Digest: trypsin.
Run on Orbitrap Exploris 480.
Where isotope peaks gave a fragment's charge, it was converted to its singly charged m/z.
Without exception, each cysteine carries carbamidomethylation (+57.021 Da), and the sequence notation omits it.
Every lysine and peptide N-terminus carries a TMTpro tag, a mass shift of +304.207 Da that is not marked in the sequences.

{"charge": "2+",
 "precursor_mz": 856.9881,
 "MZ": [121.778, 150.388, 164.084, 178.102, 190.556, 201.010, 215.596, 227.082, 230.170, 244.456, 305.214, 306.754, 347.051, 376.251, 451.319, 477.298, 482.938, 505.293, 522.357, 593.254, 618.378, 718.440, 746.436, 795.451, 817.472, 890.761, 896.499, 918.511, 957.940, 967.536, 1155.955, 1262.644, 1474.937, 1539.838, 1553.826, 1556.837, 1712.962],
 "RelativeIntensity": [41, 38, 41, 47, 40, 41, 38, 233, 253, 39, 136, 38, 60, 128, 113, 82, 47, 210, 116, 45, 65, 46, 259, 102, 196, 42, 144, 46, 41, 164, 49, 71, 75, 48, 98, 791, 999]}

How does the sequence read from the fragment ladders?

From precursor m/z 856.9881 and charge 2+, the neutral mass comes to 1711.962 Da.

y ladder as read from the C-terminus, with water plus a proton (19.018) as the base:
y1 451.319: +432.301 = K(+304.21)
y2 522.357: +71.038 = A
y 795.451: +273.094 = a gap, perhaps S + W
y 896.499: +101.048 = T
y 967.536: +71.037 = A
Taking the last y ion from MH+ leaves 745.43 = residues left unassigned

From the N-terminus, the b series, with one proton (1.007) as its origin:
b1 376.251: +375.244 = A with the terminal +304.21
b2 505.293: +129.042 = E
b3 618.378: +113.085 = L/I
b4 746.436: +128.058 = Q
b5 817.472: +71.036 = A
b6 918.511: +101.039 = T
b 1262.644: +344.133 = residues left unassigned
Between the last b ion and the whole peptide (MH+ - H2O): 432.31 = K(+304.21)

What the steps support is AELQAT[273.094 Da]AK; they leave the rest open. Each L may be isoleucine.

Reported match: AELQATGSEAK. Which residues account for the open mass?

GSE accounts for the 273.094 gap (calc. 273.096).
The whole peptide comes to 1711.960 Da, against 1711.962 measured.

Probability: 99%
Peaks accounted for: y1 451.319, y2 522.357, y5 795.451, y6 896.499, y7 967.536, b1 376.251, b2 505.293, b3 618.378, b4 746.436, b5 817.472, b6 918.511, b10 1262.644, a2 477.298, a4 718.440, parent 1712.962, tag ion 305.214